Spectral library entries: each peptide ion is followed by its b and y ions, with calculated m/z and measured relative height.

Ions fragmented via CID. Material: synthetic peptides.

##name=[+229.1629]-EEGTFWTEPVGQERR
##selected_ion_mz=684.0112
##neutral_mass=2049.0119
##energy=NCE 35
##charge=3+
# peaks
peak 230.63 5 "y3²⁺"
peak 323.17 6 "y5²⁺"
peak 331.22 27 "y2"
peak 359.21 10 "b1"
peak 372.71 3 "y6²⁺"
peak 421.24 100 "y7²⁺"
peak 460.26 5 "y3"
peak 485.76 5 "y8²⁺"
peak 488.26 17 "b2"
peak 536.28 8 "y9²⁺"
peak 545.28 5 "b3"
peak 588.32 4 "y4"
peak 629.32 25 "y10²⁺"
peak 645.34 11 "y5"
peak 646.32 34 "b4"
peak 702.85 4 "y11²⁺"
peak 744.41 6 "y6"
peak 753.38 3 "y12²⁺"
peak 781.89 40 "y13²⁺"
peak 793.39 85 "b5"
peak 841.46 29 "y7"
peak 846.41 27 "y14²⁺"
peak 938.46 73 "b14²⁺"
peak 970.51 3 "y8"
peak 979.47 25 "b6"
peak 1071.55 4 "y9"
peak 1080.52 14 "b7"
peak 1209.56 60 "b8"
peak 1405.68 3 "b10"
peak 1719.81 11 "b13"

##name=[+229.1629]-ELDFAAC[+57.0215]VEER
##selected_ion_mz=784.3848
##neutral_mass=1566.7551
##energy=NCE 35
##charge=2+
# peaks
peak 304.16 12 "y2"
peak 359.21 10 "b1"
peak 433.20 2 "y3"
peak 472.30 7 "b2"
peak 532.27 2 "y4"
peak 587.32 57 "b3"
peak 692.30 4 "y5"
peak 734.39 100 "b4"
peak 763.34 14 "y6"
peak 805.43 11 "b5"
peak 834.38 8 "y7"
peak 876.47 11 "b6"
peak 981.45 56 "y8"
peak 1036.50 7 "b7"
peak 1096.47 9 "y9"
peak 1135.57 6 "b8"
peak 1209.56 12 "y10"
peak 1264.61 17 "b9"
peak 1393.65 7 "b10"

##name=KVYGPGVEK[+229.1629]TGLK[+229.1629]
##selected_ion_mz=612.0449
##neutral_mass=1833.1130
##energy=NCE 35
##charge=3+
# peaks
peak 324.22 2 "y4²⁺"
peak 351.20 1 "b7²⁺"
peak 376.28 50 "y1"
peak 415.72 3 "b8²⁺"
peak 448.26 2 "b4"
peak 489.36 32 "y2"
peak 545.31 19 "b5"
peak 546.38 19 "y3"
peak 567.37 9 "y6²⁺"
peak 594.35 11 "b9²⁺"
peak 602.33 100 "b6"
peak 616.90 28 "y7²⁺"
peak 645.41 5 "y8²⁺"
peak 647.43 3 "y4"
peak 673.39 16 "b11²⁺"
peak 722.45 2 "y10²⁺"
peak 729.93 30 "b12²⁺"
peak 803.98 22 "y11²⁺"
peak 830.44 23 "b8"
peak 853.52 4 "y12²⁺"
peak 1004.69 1 "y5"
peak 1232.80 6 "y7"
peak 1345.77 2 "b11"
peak 1458.85 3 "b12"

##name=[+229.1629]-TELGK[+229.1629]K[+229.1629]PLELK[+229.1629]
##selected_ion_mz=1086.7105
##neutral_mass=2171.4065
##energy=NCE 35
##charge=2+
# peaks
peak 331.22 2 "b1"
peak 376.28 21 "y1"
peak 460.26 14 "b2"
peak 489.36 31 "y2"
peak 573.34 16 "b3"
peak 593.40 1 "y6²⁺"
peak 618.40 20 "y3"
peak 672.94 3 "b6²⁺"
peak 731.49 8 "y4"
peak 772.03 1 "y7²⁺"
peak 778.01 5 "b8²⁺"
peak 800.54 12 "y8²⁺"
peak 828.54 100 "y5"
peak 842.53 38 "b9²⁺"
peak 857.08 63 "y9²⁺"
peak 899.08 32 "b10²⁺"
peak 921.61 14 "y10²⁺"
peak 987.62 32 "b5"
peak 1185.80 24 "y6"
peak 1344.88 71 "b6"
peak 1441.93 3 "b7"
peak 1555.02 24 "b8"
peak 1600.08 25 "y8"
peak 1684.06 24 "b9"
peak 1713.16 9 "y9"
peak 1797.15 25 "b10"
peak 1842.20 3 "y10"

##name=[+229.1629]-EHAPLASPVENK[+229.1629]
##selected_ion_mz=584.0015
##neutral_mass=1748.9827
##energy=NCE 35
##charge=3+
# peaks
peak 248.64 2 "b2²⁺"
peak 284.16 2 "b3²⁺"
peak 332.68 3 "b4²⁺"
peak 376.28 9 "y1"
peak 389.23 17 "b5²⁺"
peak 408.24 100 "y5²⁺"
peak 424.75 17 "b6²⁺"
peak 451.76 29 "y6²⁺"
peak 468.26 34 "b7²⁺"
peak 487.28 2 "y7²⁺"
peak 490.32 24 "y2"
peak 496.27 4 "b2"
peak 516.79 9 "b8²⁺"
peak 566.32 47 "b9²⁺"
peak 567.31 23 "b3"
peak 592.35 4 "y9²⁺"
peak 619.36 32 "y3"
peak 627.87 4 "y10²⁺"
peak 630.84 40 "b10²⁺"
peak 687.86 13 "b11²⁺"
peak 696.40 2 "y11²⁺"
peak 718.43 8 "y4"
peak 777.45 4 "b5"
peak 815.48 34 "y5"
peak 848.48 14 "b6"
peak 902.51 8 "y6"
peak 935.51 27 "b7"
peak 973.55 2 "y7"

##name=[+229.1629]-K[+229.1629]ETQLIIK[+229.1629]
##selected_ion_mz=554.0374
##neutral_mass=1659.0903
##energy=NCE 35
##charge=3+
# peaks
peak 188.64 1 "y1²⁺"
peak 294.22 3 "b1²⁺"
peak 358.74 28 "b2²⁺"
peak 376.28 32 "y1"
peak 409.26 13 "b3²⁺"
peak 472.82 7 "y6²⁺"
peak 473.29 55 "b4²⁺"
peak 489.36 63 "y2"
peak 529.83 100 "b5²⁺"
peak 537.34 4 "y7²⁺"
peak 586.38 70 "b6²⁺"
peak 587.43 10 "b1"
peak 602.44 37 "y3"
peak 642.92 22 "b7²⁺"
peak 715.53 30 "y4"
peak 716.47 19 "b2"
peak 817.52 2 "b3"
peak 843.59 6 "y5"
peak 944.63 8 "y6"
peak 945.58 6 "b4"
peak 1058.66 4 "b5"
peak 1073.68 2 "y7"
peak 1171.75 4 "b6"
peak 1284.83 2 "b7"

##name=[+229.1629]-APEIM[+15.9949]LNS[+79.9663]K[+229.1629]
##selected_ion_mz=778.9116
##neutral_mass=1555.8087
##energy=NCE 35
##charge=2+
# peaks
peak 301.21 76 "b1"
peak 376.28 100 "y1"
peak 398.26 4 "b2"
peak 459.22 5 "y5²⁺"
peak 527.30 55 "b3"
peak 543.27 15 "y2"
peak 580.29 68 "y7²⁺"
peak 628.81 39 "y8²⁺"
peak 640.39 38 "b4"
peak 657.32 13 "y3"
peak 770.40 46 "y4"
peak 787.42 9 "b5"
peak 900.51 21 "b6"
peak 917.44 20 "y5"
peak 1014.55 17 "b7"
peak 1030.52 29 "y6"
peak 1159.56 27 "y7"
peak 1181.55 6 "b8"
peak 1256.62 69 "y8"